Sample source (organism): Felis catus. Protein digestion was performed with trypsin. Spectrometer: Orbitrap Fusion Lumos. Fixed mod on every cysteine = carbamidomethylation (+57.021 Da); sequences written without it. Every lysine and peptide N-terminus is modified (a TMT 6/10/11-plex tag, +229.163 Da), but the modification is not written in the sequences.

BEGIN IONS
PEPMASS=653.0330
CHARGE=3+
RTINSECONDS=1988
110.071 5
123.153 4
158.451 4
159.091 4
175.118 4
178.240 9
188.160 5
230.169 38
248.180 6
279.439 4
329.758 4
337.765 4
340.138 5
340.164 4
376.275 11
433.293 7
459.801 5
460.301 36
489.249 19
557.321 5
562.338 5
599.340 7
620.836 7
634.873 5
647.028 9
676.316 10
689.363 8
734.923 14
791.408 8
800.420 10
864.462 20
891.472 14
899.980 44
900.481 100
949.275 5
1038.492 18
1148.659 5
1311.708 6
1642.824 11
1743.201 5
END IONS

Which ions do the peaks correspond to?
376.275 y(1) +K, 562.338 y(3) +GE, 460.301 y(4)²⁺ +K, 599.340 y(6)²⁺ +YD, 734.923 y(9)²⁺ +SIA, 489.249 b(3) +GSD, 689.363 b(5) +SI, 1038.492 b(8) +AYD, 791.408 b(11)²⁺ +KGE, 647.028 precursor-H2O³⁺, 230.169 tag ion

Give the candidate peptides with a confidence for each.
GSDSIAYDKGEK
Estimated probability: 99%

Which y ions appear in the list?
y1, y3, y4, y6 and y9.

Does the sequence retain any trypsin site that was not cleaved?
1, located after K9.

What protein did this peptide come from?
Class II aldolase/adducin N-terminal domain-containing protein (ADD1, A0ABI7ZVS1), residues 132 to 143.

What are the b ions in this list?
b3, b5, b8 and b11.